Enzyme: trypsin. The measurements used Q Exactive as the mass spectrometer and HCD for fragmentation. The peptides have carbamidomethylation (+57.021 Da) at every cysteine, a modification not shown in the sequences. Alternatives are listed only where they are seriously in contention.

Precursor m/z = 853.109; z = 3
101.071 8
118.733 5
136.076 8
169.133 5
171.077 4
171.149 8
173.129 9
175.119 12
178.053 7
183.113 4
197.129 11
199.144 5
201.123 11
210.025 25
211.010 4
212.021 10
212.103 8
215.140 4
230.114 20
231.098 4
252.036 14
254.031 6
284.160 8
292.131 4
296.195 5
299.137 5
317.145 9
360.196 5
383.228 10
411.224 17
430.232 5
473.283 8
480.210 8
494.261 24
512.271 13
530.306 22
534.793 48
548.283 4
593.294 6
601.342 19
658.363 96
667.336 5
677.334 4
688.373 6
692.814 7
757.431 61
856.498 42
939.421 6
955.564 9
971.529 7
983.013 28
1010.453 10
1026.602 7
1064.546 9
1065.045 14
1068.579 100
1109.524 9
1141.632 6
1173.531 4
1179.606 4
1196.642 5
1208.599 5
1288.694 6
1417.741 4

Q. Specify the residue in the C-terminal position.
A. Arginine [R].

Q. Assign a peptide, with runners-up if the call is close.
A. ISTQYPVVDHEFDAVVVGAGGAGLR 99%

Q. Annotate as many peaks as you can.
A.
- immonium Q, 101.071
- immonium Y, 136.076
- int(PV-CO), 169.133
- int(VV-CO), 171.149
- a2, 173.129
- y1, 175.119
- b2-H2O, 183.113
- int(PV), 197.129
- int(VV), 199.144
- b2, 201.123
- int(TQ-H2O), 212.103
- int(TQ), 230.114
- b3-H2O, 284.160
- int(QY), 292.131
- int(PVV), 296.195
- int(STQ-H2O), 299.137
- int(STQ), 317.145
- int(PVVD), 411.224
- b4, 430.232
- y5, 473.283
- int(STQY), 480.210
- y6, 530.306
- int(PVVDH), 548.283
- b5, 593.294
- y7, 601.342
- y8, 658.363
- y9, 757.431
- y10, 856.498
- y11, 955.564
- y20++, 983.013
- y12, 1026.602
- y21++, 1064.546
- y21++ 13C, 1065.045
- y13, 1141.632
- y14, 1288.694
- y15, 1417.741